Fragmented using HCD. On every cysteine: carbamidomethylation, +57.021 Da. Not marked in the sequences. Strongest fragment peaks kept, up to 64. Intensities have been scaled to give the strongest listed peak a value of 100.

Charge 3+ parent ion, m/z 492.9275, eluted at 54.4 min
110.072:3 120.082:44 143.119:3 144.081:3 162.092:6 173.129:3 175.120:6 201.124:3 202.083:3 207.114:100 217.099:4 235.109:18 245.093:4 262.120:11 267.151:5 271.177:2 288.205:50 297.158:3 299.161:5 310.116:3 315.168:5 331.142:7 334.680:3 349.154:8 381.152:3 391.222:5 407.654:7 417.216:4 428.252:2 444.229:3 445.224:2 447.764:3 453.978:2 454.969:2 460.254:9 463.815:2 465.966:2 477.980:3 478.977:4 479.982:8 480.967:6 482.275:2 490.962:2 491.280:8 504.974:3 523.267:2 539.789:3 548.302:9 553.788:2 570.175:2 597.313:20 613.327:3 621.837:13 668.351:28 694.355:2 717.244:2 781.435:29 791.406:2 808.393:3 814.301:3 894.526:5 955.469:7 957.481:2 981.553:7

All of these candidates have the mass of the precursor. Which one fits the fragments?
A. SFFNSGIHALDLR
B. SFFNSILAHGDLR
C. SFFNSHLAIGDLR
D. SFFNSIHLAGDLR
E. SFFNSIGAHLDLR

Candidate B.

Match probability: 0.99
Fragment ions: immonium H (110.072); immonium F (120.082); internal-SI-CO (173.129); y1 (175.120); internal-SI (201.124); internal-NS (202.083); a2 (207.114); b2-H2O (217.099); b2 (235.109); internal-FN (262.120); y2-NH3 (271.177); y2 (288.205); internal-NSI-H2O (297.158); y5++ (299.161); internal-HGD (310.116); internal-NSI (315.168); internal-FNS-H2O (331.142); y6++ (334.680); internal-FNS (349.154); internal-AHGD (381.152); y7++ (391.222); internal-NSIL (428.252); y8++ (447.764); y4 (460.254); y9-H2O++ (482.275); y9++ (491.280); y10-NH3++ (539.789); y10++ (548.302); y5 (597.313); y11-NH3++ (613.327); y11++ (621.837); y6 (668.351); y7 (781.435); b7-H2O (791.406); y8 (894.526); y9 (981.553)